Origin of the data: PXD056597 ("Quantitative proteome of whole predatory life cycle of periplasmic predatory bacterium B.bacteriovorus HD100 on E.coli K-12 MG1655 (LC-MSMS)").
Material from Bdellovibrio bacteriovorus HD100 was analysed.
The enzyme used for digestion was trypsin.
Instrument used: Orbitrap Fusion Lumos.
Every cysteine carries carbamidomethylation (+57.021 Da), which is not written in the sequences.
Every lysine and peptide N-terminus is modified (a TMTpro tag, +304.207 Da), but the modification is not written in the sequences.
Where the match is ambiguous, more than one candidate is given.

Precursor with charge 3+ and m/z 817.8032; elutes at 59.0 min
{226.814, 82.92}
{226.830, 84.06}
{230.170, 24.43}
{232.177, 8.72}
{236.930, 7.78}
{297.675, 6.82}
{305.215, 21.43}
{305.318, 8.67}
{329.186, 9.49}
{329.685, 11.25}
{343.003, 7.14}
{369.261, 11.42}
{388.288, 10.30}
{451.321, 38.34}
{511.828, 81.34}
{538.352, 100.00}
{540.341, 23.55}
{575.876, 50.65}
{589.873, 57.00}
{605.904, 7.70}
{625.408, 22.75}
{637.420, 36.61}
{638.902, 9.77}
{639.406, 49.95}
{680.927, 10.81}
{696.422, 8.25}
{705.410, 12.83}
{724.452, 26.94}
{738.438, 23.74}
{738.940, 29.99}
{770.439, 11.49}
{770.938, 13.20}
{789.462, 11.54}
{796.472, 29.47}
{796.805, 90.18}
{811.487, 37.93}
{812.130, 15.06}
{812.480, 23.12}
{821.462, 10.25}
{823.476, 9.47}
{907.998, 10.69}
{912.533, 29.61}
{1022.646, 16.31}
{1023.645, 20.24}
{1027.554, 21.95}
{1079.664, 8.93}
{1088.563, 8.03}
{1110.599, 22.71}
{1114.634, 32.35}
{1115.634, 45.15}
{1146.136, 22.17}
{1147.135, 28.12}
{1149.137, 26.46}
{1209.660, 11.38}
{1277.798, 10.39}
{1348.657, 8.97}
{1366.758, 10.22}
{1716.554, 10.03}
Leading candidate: KGLDGVVM[Oxidation]DTSSVSK
Match probability: 99%
Mods: oxidation on M8 | Molecular formula: C87[13C]21H186N20[15N]6O34S | Calculated mass: 2450.3872 Da | Precursor error: +0.2 ppm | Backbone bonds with an ion: 12 of 14 | Source protein: Citrate synthase (cit, Q6MK98) | Residues: 20-34 | Order not shown by the fragments: G2-D4
Fragment matches:
ion	m/z
cleaved tag	305.215
b1++	369.261
y1+	451.321
b4++	511.828
y2+	538.352
b5++	540.341
b6++	589.873
y3+	637.420
b7++	639.406
y4+	724.452
b9++	770.439
b9++ iso1	770.938
parent-CH4SO+++	796.472
y5+	811.487
parent-NH3+++	812.130
b12++	907.998
y6+	912.533
b4+	1022.646
b4+ iso1	1023.645
y7+	1027.554
b5+	1079.664
y8-CH4SO+	1110.599
y9-CH4SO+	1209.660
b7+	1277.798